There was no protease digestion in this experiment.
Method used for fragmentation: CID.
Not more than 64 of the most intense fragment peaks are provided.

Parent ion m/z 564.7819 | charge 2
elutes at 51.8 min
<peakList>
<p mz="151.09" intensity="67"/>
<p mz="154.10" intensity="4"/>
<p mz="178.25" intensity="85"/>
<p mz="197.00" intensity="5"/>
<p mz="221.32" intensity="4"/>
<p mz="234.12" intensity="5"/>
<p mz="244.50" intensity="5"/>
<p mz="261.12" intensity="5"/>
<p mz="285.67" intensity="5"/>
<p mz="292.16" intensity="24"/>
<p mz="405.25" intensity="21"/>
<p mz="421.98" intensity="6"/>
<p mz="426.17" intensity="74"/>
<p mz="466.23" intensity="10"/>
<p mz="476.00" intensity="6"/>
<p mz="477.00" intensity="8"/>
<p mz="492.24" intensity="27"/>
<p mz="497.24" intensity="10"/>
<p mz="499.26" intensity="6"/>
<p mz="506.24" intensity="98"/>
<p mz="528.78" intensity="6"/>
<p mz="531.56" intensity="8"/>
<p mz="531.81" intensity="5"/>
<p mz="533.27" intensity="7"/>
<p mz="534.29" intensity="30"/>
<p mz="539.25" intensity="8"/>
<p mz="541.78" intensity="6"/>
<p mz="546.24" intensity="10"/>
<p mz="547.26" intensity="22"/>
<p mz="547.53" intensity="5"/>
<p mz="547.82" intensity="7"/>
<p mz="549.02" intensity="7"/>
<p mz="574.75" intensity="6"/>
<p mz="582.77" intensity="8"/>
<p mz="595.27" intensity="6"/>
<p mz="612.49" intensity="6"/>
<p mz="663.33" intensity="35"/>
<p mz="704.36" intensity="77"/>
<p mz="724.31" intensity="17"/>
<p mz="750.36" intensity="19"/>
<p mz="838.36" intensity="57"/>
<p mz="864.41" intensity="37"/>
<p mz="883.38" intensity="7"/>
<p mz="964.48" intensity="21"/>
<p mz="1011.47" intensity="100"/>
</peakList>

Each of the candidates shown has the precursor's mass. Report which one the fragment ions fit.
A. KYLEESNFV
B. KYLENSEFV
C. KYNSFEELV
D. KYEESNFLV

Candidate A.

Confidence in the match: almost certain, 99%
Peak assignments: 1011.47 b8, 506.24 b8²⁺, 864.41 b7, 663.33 b5, 534.29 b4, 292.16 b2, 405.25 b3, 750.36 b6, 724.31 y6, 466.23 y4, 497.24 b8-H2O²⁺, 595.27 y5
Another precursor seems to contribute: KYPSDLPYM(+15.99)/2 at m/z 565.27, with 426.17 y3, 539.25 y4, 704.36 b6, 838.36 y7, 964.48 b8